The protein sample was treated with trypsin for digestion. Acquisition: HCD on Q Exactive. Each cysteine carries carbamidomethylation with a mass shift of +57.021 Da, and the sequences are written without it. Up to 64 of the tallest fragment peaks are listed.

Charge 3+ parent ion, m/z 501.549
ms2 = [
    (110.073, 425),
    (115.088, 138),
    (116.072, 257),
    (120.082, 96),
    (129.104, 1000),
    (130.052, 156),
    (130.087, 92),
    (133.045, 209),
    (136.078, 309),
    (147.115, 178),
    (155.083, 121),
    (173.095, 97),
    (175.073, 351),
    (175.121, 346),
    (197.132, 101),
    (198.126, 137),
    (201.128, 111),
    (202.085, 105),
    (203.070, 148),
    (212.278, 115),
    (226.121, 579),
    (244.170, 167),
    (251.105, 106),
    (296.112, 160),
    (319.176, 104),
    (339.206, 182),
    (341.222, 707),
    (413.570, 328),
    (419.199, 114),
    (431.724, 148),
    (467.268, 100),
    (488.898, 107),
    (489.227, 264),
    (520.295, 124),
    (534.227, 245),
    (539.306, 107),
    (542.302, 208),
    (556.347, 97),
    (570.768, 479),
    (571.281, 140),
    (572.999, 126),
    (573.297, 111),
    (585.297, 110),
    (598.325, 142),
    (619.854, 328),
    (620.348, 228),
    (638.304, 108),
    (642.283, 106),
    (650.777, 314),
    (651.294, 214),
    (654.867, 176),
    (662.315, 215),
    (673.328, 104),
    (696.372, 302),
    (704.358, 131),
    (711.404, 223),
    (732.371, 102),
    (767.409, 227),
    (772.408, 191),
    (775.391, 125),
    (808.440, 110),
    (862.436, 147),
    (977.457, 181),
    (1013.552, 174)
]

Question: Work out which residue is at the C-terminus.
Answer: R, that is, arginine.

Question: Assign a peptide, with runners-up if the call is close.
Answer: DSCYDSIKDEDR (almost certain, 99%)

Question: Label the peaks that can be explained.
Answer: 133.045 = immonium C(cam); 136.078 = immonium Y; 175.073 = a2; 175.121 = y1; 203.070 = b2; 419.199 = y3; 431.724 = y7(2+); 489.227 = y8(2+); 534.227 = y4; 570.768 = y9(2+); 650.777 = y10(2+); 662.315 = y5; 775.391 = y6; 862.436 = y7; 977.457 = y8